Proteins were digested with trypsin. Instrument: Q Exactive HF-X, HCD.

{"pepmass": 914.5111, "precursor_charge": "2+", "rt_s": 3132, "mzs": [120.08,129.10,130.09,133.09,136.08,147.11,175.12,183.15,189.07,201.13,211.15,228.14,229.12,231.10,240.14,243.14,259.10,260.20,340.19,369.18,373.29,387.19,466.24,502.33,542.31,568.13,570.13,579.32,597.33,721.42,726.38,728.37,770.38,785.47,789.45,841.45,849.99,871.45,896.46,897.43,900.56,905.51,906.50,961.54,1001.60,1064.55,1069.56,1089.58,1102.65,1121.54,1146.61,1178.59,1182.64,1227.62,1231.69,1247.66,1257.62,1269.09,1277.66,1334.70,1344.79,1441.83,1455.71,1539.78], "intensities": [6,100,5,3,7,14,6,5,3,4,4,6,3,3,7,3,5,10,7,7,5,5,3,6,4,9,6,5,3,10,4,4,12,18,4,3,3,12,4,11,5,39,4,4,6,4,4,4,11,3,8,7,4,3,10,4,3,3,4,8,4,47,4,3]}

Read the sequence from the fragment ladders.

At charge 2+, a precursor m/z of 914.5111 gives a neutral mass of 1827.008 Da.

y ladder, starting at 19.018 for water plus a proton, read from the C-terminus:
y1 147.11: +128.09 = K
y2 260.20: +113.09 = L/I
y3 373.29: +113.09 = L/I
y4 502.33: +129.04 = E
y(n) 900.56: +398.23 = a gap that this step does not resolve
y(n) 1001.60: +101.04 = T
y(n) 1102.65: +101.05 = T
y(n) 1231.69: +129.04 = E
y(n) 1344.79: +113.10 = L/I
y(n) 1441.83: +97.04 = P
From the last y ion to the whole peptide (MH+): 386.18 = a gap that this step does not resolve

For the b series, read from the N-terminus and start from a proton (1.007):
b2 259.10: +258.09 = a mass that would fit E + E
b3 387.19: +128.09 = K
b5 597.33: +210.14 = a gap consistent with L/I + P
b6 726.38: +129.05 = E
b(n) 1227.62: +501.24 = a gap that this step does not resolve

From b 1227.62, y 900.56 and the neutral mass: 299.16 = a gap consistent with L/I + W
From b 1227.62, y 502.33 and the neutral mass: 99.07 = V

Sequence with mass gaps: {258.09}KPLETT{299.16}VELLK. Mass does not tell L from I, so L stands for either.

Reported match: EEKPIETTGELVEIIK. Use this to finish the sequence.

EE accounts for the 258.09 gap (calc. 258.085).
GEL accounts for the 299.16 gap (calc. 299.148).
Peptide mass: 1826.988 Da (calculated).

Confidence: 99%
Marked peaks:
- y1-18, 129.10
- y1-17, 130.09
- y1, 147.11
- int PI-28, 183.15
- int VE-28, 201.13
- int PI, 211.15
- int VE, 229.12
- a2, 231.10
- int IE, 243.14
- b2, 259.10
- y2, 260.20
- int PIE, 340.19
- b3-18, 369.18
- y3, 373.29
- b3, 387.19
- b4-18, 466.24
- y4, 502.33
- b5-18, 579.32
- b5, 597.33
- y13^2, 721.42
- b6, 726.38
- b13^2, 728.37
- y14^2, 785.47
- y15^2, 849.99
- y8, 900.56
- parent-18^2, 905.51
- y9, 1001.60
- y10, 1102.65
- b11, 1227.62
- y11, 1231.69
- y12, 1344.79
- y13, 1441.83